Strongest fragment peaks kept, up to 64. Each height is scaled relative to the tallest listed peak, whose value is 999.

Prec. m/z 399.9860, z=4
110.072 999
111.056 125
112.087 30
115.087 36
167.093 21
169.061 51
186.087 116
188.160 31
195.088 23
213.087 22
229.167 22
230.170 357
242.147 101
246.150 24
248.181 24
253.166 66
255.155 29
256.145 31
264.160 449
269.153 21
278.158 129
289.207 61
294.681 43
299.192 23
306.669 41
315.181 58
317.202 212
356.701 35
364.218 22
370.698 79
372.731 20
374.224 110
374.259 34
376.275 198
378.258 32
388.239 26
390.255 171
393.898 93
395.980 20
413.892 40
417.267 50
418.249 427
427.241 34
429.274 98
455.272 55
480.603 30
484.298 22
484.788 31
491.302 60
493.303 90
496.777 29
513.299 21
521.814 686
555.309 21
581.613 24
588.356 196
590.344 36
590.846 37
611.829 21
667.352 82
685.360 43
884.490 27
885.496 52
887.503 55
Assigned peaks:
110.072,imm H
112.087,imm R-NH3
167.093,int(HG-CO)
186.087,int(GQ)
195.088,int(HG)
213.087,int(PD)
230.170,tag ion
269.153,b3-H2O(2+)
278.158,b3(2+)
289.207,a1
294.681,y3(2+)
306.669,b4(2+)
317.202,b1
364.218,y4-NH3(2+)
370.698,b5(2+)
372.731,y4(2+)
376.275,y1
390.255,a2
393.898,y8(3+)
418.249,b2
427.241,b6(2+)
429.274,y5(2+)
455.272,int(GQLR)
484.298,y6-H2O(2+)
484.788,y6-NH3(2+)
491.302,y2
493.303,y6(2+)
496.777,b7-NH3(2+)
513.299,y7-NH3(2+)
521.814,y7(2+)
555.309,b3
588.356,y3
590.344,y8(2+)
590.846,y8(2+) M+1
Peptide call: (tmt)-STHGQLRPDK(tmt) - firm, 99%
Elemental formula: C63[13C]8H119N19[15N]2O20
Mass error: -0.0 ppm
Explained intensity: 72%
Organism: Mus musculus
Neutral mass: 1595.915 Da

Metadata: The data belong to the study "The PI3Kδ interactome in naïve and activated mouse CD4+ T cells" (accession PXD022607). Material from Mus musculus was analysed. Sample details: material: CD4+ T cell blasts; extract: streptavidin affinity purification; mixed: p110δ-AviTag vs control pull-down, unstimulated vs TCR-stimulated. Enzyme used for proteolysis: trypsin. Acquired on Q Exactive Plus with HCD.